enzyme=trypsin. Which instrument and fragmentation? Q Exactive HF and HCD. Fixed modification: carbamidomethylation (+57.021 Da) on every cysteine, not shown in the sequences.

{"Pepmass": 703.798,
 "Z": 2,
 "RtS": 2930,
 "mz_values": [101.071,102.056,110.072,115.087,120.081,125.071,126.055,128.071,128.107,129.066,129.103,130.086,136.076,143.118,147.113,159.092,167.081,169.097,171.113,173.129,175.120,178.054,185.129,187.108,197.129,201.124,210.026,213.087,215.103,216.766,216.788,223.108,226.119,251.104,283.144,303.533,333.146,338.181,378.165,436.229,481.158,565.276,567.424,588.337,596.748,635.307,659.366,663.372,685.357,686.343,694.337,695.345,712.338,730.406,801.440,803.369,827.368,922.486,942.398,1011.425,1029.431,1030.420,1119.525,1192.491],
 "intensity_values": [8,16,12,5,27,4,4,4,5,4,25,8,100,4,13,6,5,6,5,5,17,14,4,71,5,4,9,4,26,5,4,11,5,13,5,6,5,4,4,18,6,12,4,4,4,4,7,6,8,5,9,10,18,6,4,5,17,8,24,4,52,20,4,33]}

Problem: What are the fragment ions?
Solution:
y1 175.120
y4 436.229
y5 565.276
y6 712.338
y7 827.368
y8 942.398
y9 1029.431
y10 1192.491
y10 2+ 596.748
b2 215.103
b3 378.165
y6-H2O 694.337
y9-H2O 1011.425
a2 187.108
int(YS-CO) 223.108
int(YS) 251.104
int(YSDD) 481.158
immonium E 102.056
immonium F 120.081
immonium Y 136.076

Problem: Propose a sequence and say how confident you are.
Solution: DVYSDDFEGGFR
Estimated confidence: 0.99

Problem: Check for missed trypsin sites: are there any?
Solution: No, none.